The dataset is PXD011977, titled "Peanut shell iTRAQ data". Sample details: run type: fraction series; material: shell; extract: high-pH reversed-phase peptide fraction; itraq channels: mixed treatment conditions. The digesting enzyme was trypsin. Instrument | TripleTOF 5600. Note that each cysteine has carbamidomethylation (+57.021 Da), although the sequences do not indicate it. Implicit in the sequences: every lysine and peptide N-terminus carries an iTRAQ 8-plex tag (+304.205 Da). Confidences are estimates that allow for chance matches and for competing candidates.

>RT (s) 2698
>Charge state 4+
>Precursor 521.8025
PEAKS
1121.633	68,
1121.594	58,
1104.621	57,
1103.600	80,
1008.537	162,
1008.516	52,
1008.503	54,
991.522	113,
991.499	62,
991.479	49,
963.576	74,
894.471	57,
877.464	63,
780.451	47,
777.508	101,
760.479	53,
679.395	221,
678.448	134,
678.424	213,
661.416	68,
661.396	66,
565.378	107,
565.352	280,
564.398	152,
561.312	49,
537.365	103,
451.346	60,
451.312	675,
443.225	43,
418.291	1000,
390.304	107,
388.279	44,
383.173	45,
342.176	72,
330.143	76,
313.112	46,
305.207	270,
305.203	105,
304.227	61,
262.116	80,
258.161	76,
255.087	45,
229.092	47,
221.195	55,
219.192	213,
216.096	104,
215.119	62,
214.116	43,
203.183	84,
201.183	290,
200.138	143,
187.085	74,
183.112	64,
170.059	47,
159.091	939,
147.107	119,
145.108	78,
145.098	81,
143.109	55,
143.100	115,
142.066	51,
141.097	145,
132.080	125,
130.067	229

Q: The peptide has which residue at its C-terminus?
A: Lysine, written K.

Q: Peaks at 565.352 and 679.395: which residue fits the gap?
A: Here the gap is 114.043, a match for asparagine (N) with its residue mass of 114.043.

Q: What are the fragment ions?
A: y1+ +K = 451.312; y2+ +L = 564.398; y3+ +N = 678.448; y4+ +V = 777.508; y5+ +W = 963.576; b1+ +I = 418.291; b2+ +F = 565.352; b3+ +N = 679.395; b4+ +T = 780.451; b6+ +NN = 1008.537; b7+ +L = 1121.633; y3-NH3+ = 661.416; y4-NH3+ = 760.479; b3-H2O+ = 661.396; b5-NH3+ = 877.464; b6-NH3+ = 991.522; b7-H2O+ = 1103.600; b7-NH3+ = 1104.621; a1+ = 390.304; a2+ = 537.365; VN internal = 214.116; NT internal = 216.096; NN internal = 229.092; FN internal = 262.116; NNL internal = 342.176; TNNL internal = 443.225; imm(W) = 159.091

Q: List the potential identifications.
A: IFNTNNLWVNLK
Estimated confidence: 99%

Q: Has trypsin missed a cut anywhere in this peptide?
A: None.

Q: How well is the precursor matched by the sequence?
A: Calculated m/z: 521.8083; error: -11.1 ppm.

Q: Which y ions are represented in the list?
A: y1, y2, y3, y4 and y5.